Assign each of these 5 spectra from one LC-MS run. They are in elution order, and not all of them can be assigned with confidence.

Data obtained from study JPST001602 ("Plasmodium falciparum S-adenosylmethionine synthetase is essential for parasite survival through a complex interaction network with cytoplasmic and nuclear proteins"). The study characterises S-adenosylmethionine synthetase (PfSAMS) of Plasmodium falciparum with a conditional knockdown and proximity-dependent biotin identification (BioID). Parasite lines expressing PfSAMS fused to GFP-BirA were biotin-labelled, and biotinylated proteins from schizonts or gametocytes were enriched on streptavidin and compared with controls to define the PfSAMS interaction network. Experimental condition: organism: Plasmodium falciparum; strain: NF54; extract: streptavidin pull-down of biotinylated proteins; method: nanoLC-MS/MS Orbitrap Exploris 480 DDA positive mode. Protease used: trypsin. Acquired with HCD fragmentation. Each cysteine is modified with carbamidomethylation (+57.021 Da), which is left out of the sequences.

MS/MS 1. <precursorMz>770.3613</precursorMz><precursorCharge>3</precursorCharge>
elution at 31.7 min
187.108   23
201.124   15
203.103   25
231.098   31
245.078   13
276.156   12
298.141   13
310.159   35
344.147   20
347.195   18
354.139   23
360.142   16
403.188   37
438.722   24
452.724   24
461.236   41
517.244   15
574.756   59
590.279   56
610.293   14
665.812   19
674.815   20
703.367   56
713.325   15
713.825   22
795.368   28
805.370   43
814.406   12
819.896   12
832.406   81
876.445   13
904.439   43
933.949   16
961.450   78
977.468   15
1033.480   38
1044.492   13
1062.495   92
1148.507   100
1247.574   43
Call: TDHPK[+226.0776]VEDVTEELENAEK, highly likely
Marked peaks:
  1148.507 b8
  1062.495 y9
  832.406 y7
  961.450 y8
  574.756 b8++
  703.367 y6
  590.279 y5
  805.370 b5
  904.439 b6
  1247.574 b9
  461.236 y4
  1033.480 b7
  403.188 b5++
  231.098 internal TE
  795.368 internal PK[+226.0776]VED
  203.103 internal TE-CO
  452.724 b6++
  354.139 b3
  674.815 b10++
  344.147 internal VED
  665.812 b10-H2O++
  347.195 y3
  360.142 internal TEE
  517.244 b7++
  201.124 internal VT
  876.445 a6
  245.078 internal ED
  1044.492 y9-H2O
  276.156 y2

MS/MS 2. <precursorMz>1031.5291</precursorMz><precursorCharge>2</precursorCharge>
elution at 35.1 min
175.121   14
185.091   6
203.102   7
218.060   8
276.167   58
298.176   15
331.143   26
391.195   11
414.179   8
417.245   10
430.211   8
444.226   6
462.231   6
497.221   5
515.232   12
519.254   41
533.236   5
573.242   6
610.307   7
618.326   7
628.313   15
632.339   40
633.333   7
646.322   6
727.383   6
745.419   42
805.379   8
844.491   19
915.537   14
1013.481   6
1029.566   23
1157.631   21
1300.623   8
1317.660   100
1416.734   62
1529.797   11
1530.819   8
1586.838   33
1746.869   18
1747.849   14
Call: TTICGLVCQNAVILGADTR, almost certain
Marked peaks:
  1317.660 y12
  1416.734 y13
  276.167 y2
  745.419 y7
  519.254 y5
  632.339 y6
  1586.838 y15
  331.143 internal ICG
  1029.566 y10
  1157.631 y11
  844.491 y8
  1746.869 y16
  298.176 b3-H2O
  628.313 b6-H2O
  175.121 y1
  915.537 y9
  515.232 b5-H2O
  1529.797 y14
  391.195 y3
  430.211 internal CGLV
  1300.623 b12-NH3
  218.060 internal CG
  618.326 a6
  203.102 b2
  646.322 b6
  444.226 y4-H2O
  185.091 b2-H2O
  462.231 y4
  727.383 b7-H2O
  533.236 b5

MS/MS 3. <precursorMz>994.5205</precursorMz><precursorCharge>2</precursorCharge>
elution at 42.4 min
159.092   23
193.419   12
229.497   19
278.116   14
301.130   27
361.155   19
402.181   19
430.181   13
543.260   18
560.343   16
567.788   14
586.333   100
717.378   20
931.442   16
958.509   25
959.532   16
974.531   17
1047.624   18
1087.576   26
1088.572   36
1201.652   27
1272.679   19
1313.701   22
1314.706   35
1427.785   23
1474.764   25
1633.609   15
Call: SICSIINLQ[+0.9840]QLMPVNTR, more likely than not; SICSIIN[+0.9840]LQQLMPVNTR, less likely; SICSIINLQQ[+0.9840]LMPVNTR, less likely
Positional isomers that this scan does not fully resolve.
Marked peaks for the leading candidate:
  586.333 y5
  1314.706 y11
  1087.576 y9
  958.509 y8
  1427.785 y12
  717.378 y6
  361.155 b3
  543.260 b5-H2O
  430.181 b4-H2O

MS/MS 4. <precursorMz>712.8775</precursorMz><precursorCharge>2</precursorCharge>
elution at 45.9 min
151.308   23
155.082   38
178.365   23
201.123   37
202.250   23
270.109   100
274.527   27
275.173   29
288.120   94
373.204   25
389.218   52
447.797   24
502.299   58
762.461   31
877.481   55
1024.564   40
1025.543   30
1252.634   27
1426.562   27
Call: ATDLFDFILNAGK, almost certain
Marked peaks:
  270.109 b3-H2O
  288.120 b3
  502.299 y5
  877.481 y8
  389.218 y4
  1024.564 y9
  155.082 b2-H2O
  762.461 y7
  275.173 y3
  1252.634 y11

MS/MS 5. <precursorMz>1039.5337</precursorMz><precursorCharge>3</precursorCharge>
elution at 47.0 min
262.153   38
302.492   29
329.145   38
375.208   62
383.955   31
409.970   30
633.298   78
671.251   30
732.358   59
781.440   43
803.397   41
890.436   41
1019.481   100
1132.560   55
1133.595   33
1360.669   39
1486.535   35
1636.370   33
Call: NVHALFVLN[+0.9840]GFSSQLQDIISNTNIDPMK, about even
Marked peaks:
  1019.481 y9
  375.208 y3
  1132.560 y10
  781.440 b7
  1360.669 y12